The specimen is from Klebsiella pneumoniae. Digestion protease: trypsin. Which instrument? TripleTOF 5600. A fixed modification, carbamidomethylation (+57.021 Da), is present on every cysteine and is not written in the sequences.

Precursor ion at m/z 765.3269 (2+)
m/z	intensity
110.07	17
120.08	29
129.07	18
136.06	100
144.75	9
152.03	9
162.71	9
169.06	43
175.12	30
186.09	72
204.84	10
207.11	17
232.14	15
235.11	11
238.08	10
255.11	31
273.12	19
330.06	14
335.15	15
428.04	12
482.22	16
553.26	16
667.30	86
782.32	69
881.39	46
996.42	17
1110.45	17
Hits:
- GQSFNDVDNAFCR: very high
Theoretical neutral mass: 1528.6365 Da; Intensity explained: 71%; Bonds covered: 11 of 12; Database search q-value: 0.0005
Ion assignments: 120.08 imm F | 169.06 b_2-NH3+ | 175.12 y_1+ | 186.09 b_2+ | 207.11 int SF-CO | 235.11 int SF | 255.11 b_3-H2O+ | 273.12 b_3+ | 335.15 y_2+ | 482.22 y_3+ | 553.26 y_4+ | 667.30 y_5+ | 782.32 y_6+ | 881.39 y_7+ | 996.42 y_8+ | 1110.45 y_9+